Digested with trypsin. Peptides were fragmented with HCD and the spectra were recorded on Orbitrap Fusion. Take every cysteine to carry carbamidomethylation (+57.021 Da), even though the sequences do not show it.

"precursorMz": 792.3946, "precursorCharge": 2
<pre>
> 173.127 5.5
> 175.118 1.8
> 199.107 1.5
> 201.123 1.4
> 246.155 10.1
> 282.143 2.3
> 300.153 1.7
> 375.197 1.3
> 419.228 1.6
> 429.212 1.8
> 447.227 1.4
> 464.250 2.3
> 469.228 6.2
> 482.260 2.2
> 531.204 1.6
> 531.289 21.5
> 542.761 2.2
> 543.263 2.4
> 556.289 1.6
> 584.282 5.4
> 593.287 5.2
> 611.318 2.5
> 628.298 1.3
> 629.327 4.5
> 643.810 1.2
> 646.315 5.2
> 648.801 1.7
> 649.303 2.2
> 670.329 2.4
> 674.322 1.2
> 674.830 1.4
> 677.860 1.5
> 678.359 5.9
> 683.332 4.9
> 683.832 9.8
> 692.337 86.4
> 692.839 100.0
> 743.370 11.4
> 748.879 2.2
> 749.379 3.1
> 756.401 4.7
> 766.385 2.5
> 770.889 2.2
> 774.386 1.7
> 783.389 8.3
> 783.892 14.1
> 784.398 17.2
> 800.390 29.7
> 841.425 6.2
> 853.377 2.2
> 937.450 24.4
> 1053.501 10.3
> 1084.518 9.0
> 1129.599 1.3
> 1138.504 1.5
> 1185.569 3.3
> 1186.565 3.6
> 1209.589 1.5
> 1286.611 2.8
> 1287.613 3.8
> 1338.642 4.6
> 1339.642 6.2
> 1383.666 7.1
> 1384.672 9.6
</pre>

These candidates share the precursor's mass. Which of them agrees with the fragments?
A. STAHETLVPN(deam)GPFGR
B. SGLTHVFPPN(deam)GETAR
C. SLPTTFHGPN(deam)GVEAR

Candidate C. Matches (b and y ions) = 2 for A, 4 for B and 24 for C.

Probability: 99%
Annotation:
ion	m/z
y1	175.118
y2	246.155
y3	375.197
y5	531.289
y6	646.315
y7	743.370
y8	800.390
y9	937.450
y9++	469.228
y10	1084.518
y10++	542.761
y11	1185.569
y11++	593.287
y12	1286.611
y12++	643.810
y13	1383.666
y13++	692.337
y14++	748.879
b2	201.123
b7	784.398
b8	841.425
b10	1053.501
b12	1209.589
b13	1338.642
y11-H2O++	584.282
y13-H2O++	683.332
b5-H2O	482.260
b6-H2O	629.327
b7-H2O	766.385
a2	173.127
a7	756.401
precursor-H2O++	783.389
int PT	199.107
int PTT-H2O	282.143
int PTT	300.153
int PTTF	447.227
y10++ isotope	543.263
y13++ isotope	692.839
y14++ isotope	749.379
precursor-H2O++ isotope	783.892
y11 isotope	1186.565
y12 isotope	1287.613
b13 isotope	1339.642
y13 isotope	1384.672